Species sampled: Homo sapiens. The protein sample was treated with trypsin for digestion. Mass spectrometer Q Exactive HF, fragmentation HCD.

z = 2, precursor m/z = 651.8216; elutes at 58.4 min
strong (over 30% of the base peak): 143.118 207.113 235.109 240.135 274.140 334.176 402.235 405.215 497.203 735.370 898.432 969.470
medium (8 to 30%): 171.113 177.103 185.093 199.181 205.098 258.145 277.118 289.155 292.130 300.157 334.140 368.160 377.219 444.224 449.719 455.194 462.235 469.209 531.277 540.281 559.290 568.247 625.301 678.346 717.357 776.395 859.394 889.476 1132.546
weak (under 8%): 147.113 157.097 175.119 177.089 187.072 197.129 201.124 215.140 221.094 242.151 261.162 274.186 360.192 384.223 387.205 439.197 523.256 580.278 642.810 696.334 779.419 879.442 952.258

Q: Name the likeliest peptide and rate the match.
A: GIYAYGFEKPSA (99%)

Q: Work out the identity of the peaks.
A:
| m/z | ion |
|---|---|
| 334.176 | b3 |
| 735.370 | y7 |
| 898.432 | y8 |
| 405.215 | b4 |
| 143.118 | a2 |
| 240.135 | int. EK-H2O |
| 274.140 | y3 |
| 969.470 | y9 |
| 207.113 | int. YA-CO |
| 402.235 | y4 |
| 235.109 | int. YA |
| 497.203 | int. YGFE |
| 678.346 | y6 |
| 258.145 | int. EK |
| 625.301 | b6 |
| 171.113 | b2 |
| 177.103 | int. GF-CO |
| 531.277 | y5 |
| 205.098 | int. GF |
| 292.130 | int. AYG |
| 377.219 | a4 |
| 334.140 | int. GFE |
| 368.160 | int. YGF |
| 185.093 | int. PS |
| 455.194 | int. YAYG |
| 277.118 | int. FE |
| 462.235 | int. GFEK |
| 449.719 | y8^2 |
| 717.357 | y7-H2O |
| 221.094 | int. YG |
| 439.197 | int. AYGF |
| 177.089 | y2 |
| 387.205 | b4-H2O |
| 384.223 | y4-H2O |
| 157.097 | int. PS-CO |